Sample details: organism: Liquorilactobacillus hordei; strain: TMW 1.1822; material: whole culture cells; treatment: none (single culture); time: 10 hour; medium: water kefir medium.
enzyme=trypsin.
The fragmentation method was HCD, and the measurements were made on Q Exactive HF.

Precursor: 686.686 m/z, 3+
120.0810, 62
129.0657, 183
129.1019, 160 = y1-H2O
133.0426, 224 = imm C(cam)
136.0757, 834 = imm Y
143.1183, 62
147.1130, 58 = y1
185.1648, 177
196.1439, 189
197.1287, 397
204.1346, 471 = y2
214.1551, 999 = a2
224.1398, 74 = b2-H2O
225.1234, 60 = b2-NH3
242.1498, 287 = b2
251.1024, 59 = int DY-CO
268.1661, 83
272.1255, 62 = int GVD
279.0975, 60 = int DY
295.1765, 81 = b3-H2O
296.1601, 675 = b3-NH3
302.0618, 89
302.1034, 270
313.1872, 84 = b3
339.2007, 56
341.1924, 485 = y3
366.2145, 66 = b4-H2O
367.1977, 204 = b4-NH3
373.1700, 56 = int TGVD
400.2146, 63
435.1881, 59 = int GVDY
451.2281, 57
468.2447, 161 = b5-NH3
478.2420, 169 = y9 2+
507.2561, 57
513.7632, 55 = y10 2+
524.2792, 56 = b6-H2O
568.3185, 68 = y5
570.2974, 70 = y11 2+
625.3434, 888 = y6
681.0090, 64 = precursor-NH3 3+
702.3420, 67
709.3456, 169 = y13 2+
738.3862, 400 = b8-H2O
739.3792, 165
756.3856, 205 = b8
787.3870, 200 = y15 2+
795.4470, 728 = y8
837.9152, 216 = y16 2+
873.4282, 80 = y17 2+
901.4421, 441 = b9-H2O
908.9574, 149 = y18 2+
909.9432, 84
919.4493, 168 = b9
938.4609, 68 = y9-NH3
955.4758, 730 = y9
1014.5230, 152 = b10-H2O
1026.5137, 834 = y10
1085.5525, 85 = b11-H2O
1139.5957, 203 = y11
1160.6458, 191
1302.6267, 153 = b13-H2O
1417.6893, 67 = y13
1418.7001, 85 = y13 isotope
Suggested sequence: QIAATGVDYLAC[+57.0215]GIGNIHGK 99%
PTMs: carbamidomethylation on C12; Elemental formula: C89H144N26O28S; Matched intensity: 84%; Protein match: Fructose-1,6-bisphosphate aldolase, class II (BSQ49_08535, A0A3Q8CKL4); Taxon: Liquorilactobacillus hordei; Observed mass: 2057.036 Da